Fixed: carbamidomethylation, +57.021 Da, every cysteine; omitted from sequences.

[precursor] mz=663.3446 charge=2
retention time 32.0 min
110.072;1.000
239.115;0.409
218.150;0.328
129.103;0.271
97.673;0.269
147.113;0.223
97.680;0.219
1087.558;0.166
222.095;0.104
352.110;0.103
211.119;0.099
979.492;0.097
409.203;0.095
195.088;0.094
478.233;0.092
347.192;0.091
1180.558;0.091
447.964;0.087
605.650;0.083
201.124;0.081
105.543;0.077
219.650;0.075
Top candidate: HTVNAGQSAIEAK (high, 90%)
Modifications: none | Chemical formula: C55H92N18O20 | Theoretical neutral mass: 1324.6735 Da | Intensity explained: 67% | Bond coverage: 4 of 12 | From protein: RNA-editing substrate-binding complex 6 protein domain-containing protein (LtaPh_2803500, A0A640KL23) | Residues: 105-117 | Precursor neutral mass: 1324.675 Da | Stretches of unproven order: H1-T2, V3-I10
What each peak is: imm. H 110.07, b2 239.12, y2 218.15, y1-H2O 129.10, y1 147.11, y11 1087.56, a2 211.12, b10 979.49, y3 347.19, y2-NH3 201.12

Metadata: The study's record names Leishmania tarentolae and Trypanosoma cruzi cruzi. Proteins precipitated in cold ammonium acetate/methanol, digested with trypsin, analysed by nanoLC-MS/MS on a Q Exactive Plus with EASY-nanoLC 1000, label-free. Enzyme: trypsin. Fragmentation was done with HCD.